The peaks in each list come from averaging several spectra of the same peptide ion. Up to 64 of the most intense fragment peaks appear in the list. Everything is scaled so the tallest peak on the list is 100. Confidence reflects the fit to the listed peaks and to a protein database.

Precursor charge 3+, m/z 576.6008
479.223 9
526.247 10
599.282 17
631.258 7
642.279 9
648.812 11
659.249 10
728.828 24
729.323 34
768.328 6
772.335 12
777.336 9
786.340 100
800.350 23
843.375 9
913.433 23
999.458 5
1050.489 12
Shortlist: {"GVDC(+57.02)VFHLASYGMSGK": 0.99}
Modified residues: carbamidomethylation on C4
Elemental formula: C75H114N20O23S2
Monoisotopic mass: 1726.7807 Da
Matched intensity: 84%
Backbone bonds with an ion: 10 of 15
Marked peaks: [(786.34, "y14²⁺"), (729.32, "y13²⁺ M+1"), (728.83, "y13²⁺"), (800.35, "y8"), (913.43, "y9"), (599.28, "y11²⁺"), (1050.49, "y10"), (648.81, "y12²⁺"), (642.28, "y6"), (777.34, "y14-H2O²⁺"), (479.22, "y5"), (999.46, "b9")]

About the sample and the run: The sample was prepared from Zea mays. The method of fragmentation was CID.